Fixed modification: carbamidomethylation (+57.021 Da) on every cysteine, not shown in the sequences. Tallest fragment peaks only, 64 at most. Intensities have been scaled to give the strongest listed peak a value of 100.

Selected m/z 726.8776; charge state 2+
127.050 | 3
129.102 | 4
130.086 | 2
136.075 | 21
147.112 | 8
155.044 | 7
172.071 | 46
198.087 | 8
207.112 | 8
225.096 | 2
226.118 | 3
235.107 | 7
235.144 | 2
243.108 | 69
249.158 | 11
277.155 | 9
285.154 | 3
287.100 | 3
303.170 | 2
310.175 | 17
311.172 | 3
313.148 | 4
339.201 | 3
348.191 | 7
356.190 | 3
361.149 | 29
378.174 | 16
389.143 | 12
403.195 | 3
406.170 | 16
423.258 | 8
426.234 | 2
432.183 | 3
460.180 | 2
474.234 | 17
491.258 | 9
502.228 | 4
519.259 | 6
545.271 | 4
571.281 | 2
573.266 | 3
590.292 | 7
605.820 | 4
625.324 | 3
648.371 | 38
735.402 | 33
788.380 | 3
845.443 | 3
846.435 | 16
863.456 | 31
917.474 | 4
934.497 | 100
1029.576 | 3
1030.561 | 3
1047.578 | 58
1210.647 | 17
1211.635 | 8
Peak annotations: 147.112 y1 +K, 310.175 y2 +Y, 423.258 y3 +L, 648.371 y5 +PQ, 735.402 y6 +S, 863.456 y7 +Q, 934.497 y8 +A, 1047.578 y9 +L, 1210.647 y10 +Y, 605.820 y10++, 172.071 b2 +GN, 243.108 b3 +A, 406.170 b4 +Y, 519.259 b5 +L, 590.292 b6 +A, 129.102 y1-H2O, 130.086 y1-NH3, 845.443 y7-H2O, 846.435 y7-NH3, 917.474 y8-NH3, 1029.576 y9-H2O, 1030.561 y9-NH3, 155.044 b2-NH3, 225.096 b3-H2O, 389.143 b4-NH3, 502.228 b5-NH3, 573.266 b6-NH3, 378.174 a4, 491.258 a5, 207.112 int(AY-CO), 226.118 int(PQ), 235.107 int(AY), 249.158 int(YL-CO), 277.155 int(YL), 313.148 int(QSP), 339.201 int(PQL), 348.191 int(AYL), 426.234 int(SPQL), 136.075 immonium Y
Top hit: GNAYLAQSPQLYK
ID confidence: 99%
Not ruled out: none found
Monoisotopic mass: 1451.7409 Da
Bond coverage: 10 of 12
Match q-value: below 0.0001
From protein: Aspartate--tRNA ligase, cytoplasmic (NEZAVI_LOCUS2152, A0A9P0GX47)
Residues the ladder does not order: G1-N2, P9-Q10

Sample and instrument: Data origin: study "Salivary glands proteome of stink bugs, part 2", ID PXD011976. Source organism: Nezara viridula. Sample conditions: material: salivary glands; sex and stage: mature female; extract: soluble protein extract, trypsin digest. Digestion of the proteins employed trypsin. Data acquired on Q Exactive Plus.